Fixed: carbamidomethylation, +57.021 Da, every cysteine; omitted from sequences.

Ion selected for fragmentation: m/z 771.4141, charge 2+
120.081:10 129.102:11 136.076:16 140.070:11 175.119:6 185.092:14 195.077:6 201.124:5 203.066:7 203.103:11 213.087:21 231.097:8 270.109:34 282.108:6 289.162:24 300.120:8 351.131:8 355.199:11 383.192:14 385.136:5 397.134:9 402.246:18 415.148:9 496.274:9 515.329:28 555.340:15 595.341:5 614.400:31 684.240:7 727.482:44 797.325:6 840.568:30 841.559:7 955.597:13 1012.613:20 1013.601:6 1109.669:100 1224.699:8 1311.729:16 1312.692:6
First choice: ETSDPGDIIVLLGGR
Posterior probability: 0.99
Could also be: n/a
Modified residues: none | Chemical formula: C66H112N18O24 | Calculated mass: 1540.8097 Da | Error: +2.6 ppm | Share of listed intensity explained: 78% | Bonds covered: 12 of 14 | Source protein: Phosphoribosylformylglycinamidine synthase (ANACAC_00434, B0MA60) | Species: Anaerostipes caccae | Precursor neutral mass: 1540.814 Da | Order taken from the database: E1-T2
Fragment matches:
mz,ion
175.119,y1
203.066,internal-SD
203.103,a2
213.087,b2-H2O
231.097,b2
270.109,internal-DPG
289.162,y3
300.120,b3-H2O
383.192,internal-PGDI
385.136,internal-DPGD
402.246,y4
415.148,b4-H2O
496.274,internal-PGDII
515.329,y5
555.340,y11++
614.400,y6
727.482,y7
797.325,b8-H2O
840.568,y8
955.597,y9
1012.613,y10
1109.669,y11
1224.699,y12
1311.729,y13

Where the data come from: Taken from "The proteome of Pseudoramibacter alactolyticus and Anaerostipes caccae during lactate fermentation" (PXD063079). Species listed for the study: Anaerostipes caccae and Pseudoramibacter alactolyticus. For digestion, trypsin was used. Instrument: Q Exactive (fragmentation by HCD).